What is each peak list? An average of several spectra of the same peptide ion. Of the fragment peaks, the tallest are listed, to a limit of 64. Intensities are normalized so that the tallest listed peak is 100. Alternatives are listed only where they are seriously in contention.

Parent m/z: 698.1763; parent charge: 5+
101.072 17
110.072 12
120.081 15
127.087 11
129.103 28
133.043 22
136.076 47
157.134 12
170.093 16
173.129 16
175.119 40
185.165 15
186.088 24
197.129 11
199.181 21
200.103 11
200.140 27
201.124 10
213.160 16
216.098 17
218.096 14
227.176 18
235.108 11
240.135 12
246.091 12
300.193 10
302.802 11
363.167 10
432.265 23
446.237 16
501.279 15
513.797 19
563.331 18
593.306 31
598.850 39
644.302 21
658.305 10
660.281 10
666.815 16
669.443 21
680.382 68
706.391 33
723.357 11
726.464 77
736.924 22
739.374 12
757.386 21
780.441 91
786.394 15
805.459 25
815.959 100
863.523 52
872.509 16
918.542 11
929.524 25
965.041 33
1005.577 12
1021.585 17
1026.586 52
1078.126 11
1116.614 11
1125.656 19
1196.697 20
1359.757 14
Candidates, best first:
1. EKANSNIC(+57.02)TSQVLLANIASLYAVYHGPVGLKR | confident, 99%
PTMs: carbamidomethylation on C8
Share of listed intensity explained: 78%
Organism: Escherichia coli
Peak identities:
m/z 101.072: imm. Q
m/z 110.072: imm. H
m/z 133.043: imm. C(cam)
m/z 136.076: imm. Y
m/z 173.129: internal SL-CO
m/z 175.119: y1
m/z 185.165: internal VL-CO
m/z 186.088: internal AN
m/z 197.129: internal PV
m/z 199.181: internal LL-CO
m/z 200.140: y3-NH3++
m/z 201.124: internal SL
m/z 213.160: internal VL
m/z 216.098: internal SQ
m/z 227.176: internal LL
m/z 235.108: internal YA
m/z 240.135: b2-H2O
m/z 432.265: y8++
m/z 513.797: y9++
m/z 563.331: y10++
m/z 598.850: y11++
m/z 644.302: b6
m/z 658.305: b12-NH3++
m/z 666.815: b12++
m/z 669.443: y6
m/z 680.382: y12++
m/z 723.357: b13++
m/z 726.464: y7
m/z 736.924: y13++
m/z 739.374: b7-H2O
m/z 757.386: b7
m/z 780.441: y14++
m/z 815.959: y15++
m/z 863.523: y8
m/z 872.509: y16++
m/z 929.524: y17++
m/z 965.041: y18++
m/z 1021.585: y19++
m/z 1026.586: y9
m/z 1078.126: y20++
m/z 1125.656: y10
m/z 1196.697: y11
m/z 1359.757: y12

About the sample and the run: The sample was prepared from Escherichia coli. Peptides were fragmented with HCD.